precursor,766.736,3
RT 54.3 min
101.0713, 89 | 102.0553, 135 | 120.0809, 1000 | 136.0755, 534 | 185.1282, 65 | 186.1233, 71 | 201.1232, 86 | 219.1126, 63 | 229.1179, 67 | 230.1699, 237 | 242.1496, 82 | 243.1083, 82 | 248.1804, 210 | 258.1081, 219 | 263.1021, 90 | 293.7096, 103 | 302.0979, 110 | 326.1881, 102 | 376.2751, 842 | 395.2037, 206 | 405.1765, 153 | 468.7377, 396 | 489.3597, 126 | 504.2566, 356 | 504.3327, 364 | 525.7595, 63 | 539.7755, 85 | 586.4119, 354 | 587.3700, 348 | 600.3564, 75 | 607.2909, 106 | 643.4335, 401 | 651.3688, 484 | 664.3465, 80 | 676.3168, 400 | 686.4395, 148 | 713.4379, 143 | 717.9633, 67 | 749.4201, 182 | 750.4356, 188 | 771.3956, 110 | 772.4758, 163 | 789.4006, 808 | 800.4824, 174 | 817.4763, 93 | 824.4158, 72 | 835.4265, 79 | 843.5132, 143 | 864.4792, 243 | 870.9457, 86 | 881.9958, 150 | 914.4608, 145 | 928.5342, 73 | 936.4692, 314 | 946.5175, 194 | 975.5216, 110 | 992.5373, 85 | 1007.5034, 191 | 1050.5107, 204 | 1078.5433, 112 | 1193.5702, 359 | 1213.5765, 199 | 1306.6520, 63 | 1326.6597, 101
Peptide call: [+229.1629]-DMAELFAADLQNVM[+15.9949]QK[+229.1629], probability 99%
Modifications: a TMT 6/10/11-plex tag on the N-terminus, oxidation on M14 and a TMT 6/10/11-plex tag on K16
Calculated mass: 2297.1801 Da
Explained intensity: 58%
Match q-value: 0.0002
Measured neutral mass: 2297.186 Da
Order not shown by the fragments: D1-E4
Peak labels: 101.0713 (Q immonium), 102.0553 (E immonium), 120.0809 (F immonium), 201.1232 (int. DL-CO), 219.1126 (int. FA), 229.1179 (int. DL), 230.1699 (cleaved tag), 242.1496 (int. LQ), 243.1083 (int. QN), 258.1081 (int. AAD), 326.1881 (y3^2), 376.2751 (y1), 405.1765 (int. FAAD), 504.3327 (y2), 587.3700 (y3-CH4SO), 651.3688 (y3), 676.3168 (b4), 686.4395 (y4-CH4SO), 750.4356 (y4), 771.3956 (b5-H2O), 789.4006 (b5), 800.4824 (y5-CH4SO), 864.4792 (y5), 928.5342 (y6-CH4SO), 936.4692 (b6), 992.5373 (y6), 1007.5034 (b7), 1078.5433 (b8), 1193.5702 (b9), 1306.6520 (b10)

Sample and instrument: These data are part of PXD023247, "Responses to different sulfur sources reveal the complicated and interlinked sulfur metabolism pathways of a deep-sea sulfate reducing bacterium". Organism of origin: Oceanidesulfovibrio marinus. The sample: run type: fraction series; strain: CS1; material: cells. The enzyme used for digestion was trypsin. Acquisition details: instrument Q Exactive Plus, fragmentation HCD.